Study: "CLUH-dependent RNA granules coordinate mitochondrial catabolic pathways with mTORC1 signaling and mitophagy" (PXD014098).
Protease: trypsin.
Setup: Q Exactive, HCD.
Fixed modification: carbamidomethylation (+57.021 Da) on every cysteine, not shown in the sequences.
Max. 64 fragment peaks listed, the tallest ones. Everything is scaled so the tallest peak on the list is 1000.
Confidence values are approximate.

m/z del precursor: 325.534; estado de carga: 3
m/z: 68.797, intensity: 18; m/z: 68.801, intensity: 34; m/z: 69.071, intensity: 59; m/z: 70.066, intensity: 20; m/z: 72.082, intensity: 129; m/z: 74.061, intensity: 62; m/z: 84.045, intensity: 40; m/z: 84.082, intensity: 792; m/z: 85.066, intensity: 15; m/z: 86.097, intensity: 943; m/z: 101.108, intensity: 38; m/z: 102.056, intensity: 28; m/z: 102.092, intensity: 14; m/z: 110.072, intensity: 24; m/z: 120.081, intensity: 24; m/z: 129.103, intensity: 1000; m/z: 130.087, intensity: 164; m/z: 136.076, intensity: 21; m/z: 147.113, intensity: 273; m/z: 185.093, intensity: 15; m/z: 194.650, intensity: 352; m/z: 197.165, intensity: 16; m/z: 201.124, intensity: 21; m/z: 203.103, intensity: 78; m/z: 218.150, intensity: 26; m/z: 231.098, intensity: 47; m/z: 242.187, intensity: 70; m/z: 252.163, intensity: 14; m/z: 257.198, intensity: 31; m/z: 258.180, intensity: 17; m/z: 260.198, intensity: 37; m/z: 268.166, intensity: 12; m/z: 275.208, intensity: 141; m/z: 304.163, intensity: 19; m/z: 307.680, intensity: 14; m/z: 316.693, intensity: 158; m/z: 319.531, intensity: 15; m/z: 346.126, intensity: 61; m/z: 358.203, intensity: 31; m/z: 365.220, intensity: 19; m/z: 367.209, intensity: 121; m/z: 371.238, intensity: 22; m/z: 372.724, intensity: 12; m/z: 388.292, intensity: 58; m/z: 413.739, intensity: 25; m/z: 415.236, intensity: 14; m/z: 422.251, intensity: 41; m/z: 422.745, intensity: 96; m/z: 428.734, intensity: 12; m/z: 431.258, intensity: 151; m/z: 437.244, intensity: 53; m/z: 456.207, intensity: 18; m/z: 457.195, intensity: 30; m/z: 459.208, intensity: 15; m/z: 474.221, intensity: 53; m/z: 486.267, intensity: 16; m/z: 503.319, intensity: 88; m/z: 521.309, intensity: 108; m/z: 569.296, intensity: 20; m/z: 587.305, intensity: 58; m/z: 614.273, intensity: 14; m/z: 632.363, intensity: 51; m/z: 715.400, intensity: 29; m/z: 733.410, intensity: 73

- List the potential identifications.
  IKTEDIKK [0.99]

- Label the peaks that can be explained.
  147.113 y1, 74.061 y1^2, 275.208 y2, 388.292 y3, 194.650 y3^2, 503.319 y4, 252.163 y4^2, 632.363 y5, 733.410 y6, 367.209 y6^2, 431.258 y7^2, 242.187 b2, 587.305 b5, 129.103 y1-18, 130.087 y1-17, 257.198 y2-18, 258.180 y2-17, 307.680 y5-18^2, 715.400 y6-18, 358.203 y6-18^2, 422.251 y7-18^2, 422.745 y7-17^2, 569.296 b5-18, 319.531 precursor-18^3, 203.103 internal TE-28, 231.098 internal TE, 346.126 internal TED, 459.208 internal TEDI, 474.221 internal KTED, 84.045 imm(E-18), 84.082 imm(K-17), 86.097 imm(L/I), 101.108 imm(K), 102.056 imm(E)

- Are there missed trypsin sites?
  Yes; the enzyme missed 2, after K2 and K7.